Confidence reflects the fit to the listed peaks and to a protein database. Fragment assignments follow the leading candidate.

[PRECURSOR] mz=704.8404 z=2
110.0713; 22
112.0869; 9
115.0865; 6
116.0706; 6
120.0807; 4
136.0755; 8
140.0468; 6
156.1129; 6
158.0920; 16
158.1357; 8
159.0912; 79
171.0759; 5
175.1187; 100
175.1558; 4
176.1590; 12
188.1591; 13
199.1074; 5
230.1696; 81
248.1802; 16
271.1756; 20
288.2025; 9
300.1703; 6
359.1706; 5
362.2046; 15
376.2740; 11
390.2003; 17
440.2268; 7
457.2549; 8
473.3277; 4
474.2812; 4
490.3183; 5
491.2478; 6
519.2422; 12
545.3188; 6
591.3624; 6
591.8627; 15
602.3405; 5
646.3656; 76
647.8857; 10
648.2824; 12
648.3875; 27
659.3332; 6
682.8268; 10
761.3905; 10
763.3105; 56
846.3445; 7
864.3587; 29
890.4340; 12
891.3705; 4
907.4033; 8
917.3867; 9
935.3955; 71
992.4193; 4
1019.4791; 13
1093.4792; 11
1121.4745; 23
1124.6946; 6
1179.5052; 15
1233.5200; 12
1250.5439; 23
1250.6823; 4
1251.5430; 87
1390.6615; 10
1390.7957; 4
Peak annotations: {"175.1187": "y1 +R", "288.2025": "y2 +L", "474.2812": "y3 +W", "545.3188": "y4 +A", "646.3656": "y5 +T", "761.3905": "y6 +D", "890.4340": "y7 +E", "1019.4791": "y8 +E", "390.2003": "b1 +[+229.1629]-C[+57.0215]", "519.2422": "b2 +E", "648.2824": "b3 +E", "763.3105": "b4 +D", "864.3587": "b5 +T", "935.3955": "b6 +A", "1121.4745": "b7 +W", "158.0920": "y1-NH3", "271.1756": "y2-NH3", "457.2549": "y3-NH3", "846.3445": "b5-H2O", "917.3867": "b6-H2O", "362.2046": "a1", "491.2478": "a2", "907.4033": "a6", "1093.4792": "a7", "300.1703": "int. WL", "359.1706": "int. TAW", "112.0869": "imm R-NH3", "159.0912": "imm W", "230.1696": "tag ion"}
Peptide candidates:
#1 [+229.1629]-C[+57.0215]EEDTAWLR | confident, 99%
Modified residues: a TMT 6/10/11-plex tag on the N-terminus and carbamidomethylation on C1; Error: +0.5 ppm; Share of listed intensity explained: 65%; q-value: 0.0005; Source protein: SUEL-type lectin domain-containing protein (NEMVEDRAFT_v1g232014, A7RMJ6); Position in protein: 152-160; Organism: Nematostella vectensis; Measured neutral mass: 1407.666 Da; Order not shown by the fragments: none

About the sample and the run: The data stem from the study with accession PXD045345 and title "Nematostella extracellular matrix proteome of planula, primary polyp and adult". The specimen is from Nematostella vectensis. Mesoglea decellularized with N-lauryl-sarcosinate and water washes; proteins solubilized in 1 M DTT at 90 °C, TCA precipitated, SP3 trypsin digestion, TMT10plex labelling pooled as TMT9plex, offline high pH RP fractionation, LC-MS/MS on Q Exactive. Conditions of this sample: material: decellularized mesoglea (extracellular matrix). Proteolytic enzyme: trypsin. Mass spectrometer used: Q Exactive.